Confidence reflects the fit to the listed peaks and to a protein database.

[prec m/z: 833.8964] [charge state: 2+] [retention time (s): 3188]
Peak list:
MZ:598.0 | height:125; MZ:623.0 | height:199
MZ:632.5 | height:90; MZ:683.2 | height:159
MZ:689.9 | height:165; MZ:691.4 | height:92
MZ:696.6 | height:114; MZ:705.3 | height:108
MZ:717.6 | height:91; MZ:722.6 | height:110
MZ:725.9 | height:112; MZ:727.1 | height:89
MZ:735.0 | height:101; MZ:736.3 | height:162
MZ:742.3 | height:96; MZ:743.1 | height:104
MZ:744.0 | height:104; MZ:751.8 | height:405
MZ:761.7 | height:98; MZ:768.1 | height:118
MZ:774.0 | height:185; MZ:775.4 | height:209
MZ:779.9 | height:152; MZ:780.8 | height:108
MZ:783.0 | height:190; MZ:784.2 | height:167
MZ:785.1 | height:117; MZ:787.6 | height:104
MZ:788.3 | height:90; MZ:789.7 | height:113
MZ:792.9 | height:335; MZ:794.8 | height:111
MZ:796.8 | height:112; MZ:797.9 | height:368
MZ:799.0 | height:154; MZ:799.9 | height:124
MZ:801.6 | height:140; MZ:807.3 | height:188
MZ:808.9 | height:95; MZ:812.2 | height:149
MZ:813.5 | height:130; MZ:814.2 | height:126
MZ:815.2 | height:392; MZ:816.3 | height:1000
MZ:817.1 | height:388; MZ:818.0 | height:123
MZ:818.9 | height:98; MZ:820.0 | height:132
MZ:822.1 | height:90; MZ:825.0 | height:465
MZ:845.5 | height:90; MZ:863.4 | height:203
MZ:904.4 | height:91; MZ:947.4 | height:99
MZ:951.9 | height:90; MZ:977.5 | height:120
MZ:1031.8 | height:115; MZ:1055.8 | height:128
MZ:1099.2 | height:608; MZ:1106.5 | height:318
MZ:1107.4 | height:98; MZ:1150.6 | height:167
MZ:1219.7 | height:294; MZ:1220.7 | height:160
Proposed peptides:
1) YNAVLENAC(cam)SELGAR | 55%
2) none of these | 45%
Explained peaks: {"y6": 632.5, "prec-H2O 2+": 825.0, "y8": 863.4, "y9": 977.5, "y10": 1106.5, "y10 M+1": 1107.4, "y11": 1219.7, "y11 M+1": 1220.7}

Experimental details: Only two runs are present: one labelled as a control and one labelled 'PDSSalt', probably a salt treatment or a different sample type. Protein digestion was performed with trypsin. Fragmented using CID. Fragment masses are of low resolution, good to about 0.5 m/z.